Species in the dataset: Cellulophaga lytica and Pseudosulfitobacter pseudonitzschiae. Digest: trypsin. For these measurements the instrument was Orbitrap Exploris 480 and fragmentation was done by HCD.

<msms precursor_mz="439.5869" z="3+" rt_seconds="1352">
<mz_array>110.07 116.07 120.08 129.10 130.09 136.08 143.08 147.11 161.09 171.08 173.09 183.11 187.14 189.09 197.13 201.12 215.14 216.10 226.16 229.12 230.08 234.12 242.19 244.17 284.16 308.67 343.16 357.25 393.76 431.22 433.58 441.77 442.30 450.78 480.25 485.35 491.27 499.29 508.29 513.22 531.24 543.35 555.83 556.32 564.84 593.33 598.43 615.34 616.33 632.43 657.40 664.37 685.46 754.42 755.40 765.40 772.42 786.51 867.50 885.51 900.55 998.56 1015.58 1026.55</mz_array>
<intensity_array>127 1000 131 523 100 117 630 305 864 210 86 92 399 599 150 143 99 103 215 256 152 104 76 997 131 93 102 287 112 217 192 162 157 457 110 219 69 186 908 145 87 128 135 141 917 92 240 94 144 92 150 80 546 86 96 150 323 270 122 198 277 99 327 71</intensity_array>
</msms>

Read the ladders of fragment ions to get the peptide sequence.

Given a precursor m/z of 439.5869 and a charge of 3+, the neutral mass equals 1315.739 Da.

Beginning at water plus a proton (19.018), read the y ions from the C-terminus:
y1 147.11: +128.09 = K
y2 244.17: +97.06 = P
y3 357.25: +113.08 = L/I
y4 485.35: +128.10 = K
y5 598.43: +113.08 = L/I
y6 685.46: +87.03 = S
y7 786.51: +101.05 = T
y8 900.55: +114.04 = N
y9 1015.58: +115.03 = D
The last y ion falls 301.17 short of MH+, which corresponds to an unresolved gap

Beginning at a proton (1.007), read the b ions from the N-terminus:
b2 189.09: +188.08 = a gap consistent with S + T
b 531.24: +342.15 = an unresolved gap

From b 189.09, y 1015.58 and the neutral mass: 113.08 = L/I

These singly charged ions give only part of the sequence: <gap 188.08>LDNTSLKLPK. Read L as L or I.

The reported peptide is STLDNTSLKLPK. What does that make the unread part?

The gap of 188.08 is ST, calculated 188.080.
Whole peptide: calculated 1315.735 Da, measured 1315.739.

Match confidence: secure
Peak identities:
129.10 → y1-H2O
130.09 → y1-NH3
147.11 → y1
161.09 → a2
171.08 → b2-H2O
183.11 → int SL-H2O
187.14 → int TL-CO
189.09 → b2
197.13 → int TL-H2O
201.12 → int SL
215.14 → int TL
216.10 → int NT
226.16 → y2-H2O
229.12 → int LD
230.08 → int DN
242.19 → int LK
244.17 → y2
284.16 → b3-H2O
343.16 → int LDN
357.25 → y3
393.76 → y7++
433.58 → prec-H2O+++
441.77 → y8-H2O++
450.78 → y8++
485.35 → y4
499.29 → y9-H2O++
508.29 → y9++
531.24 → b5
555.83 → y10-H2O++
556.32 → y10-NH3++
564.84 → y10++
598.43 → y5
685.46 → y6
786.51 → y7
900.55 → y8
998.56 → y9-NH3
1015.58 → y9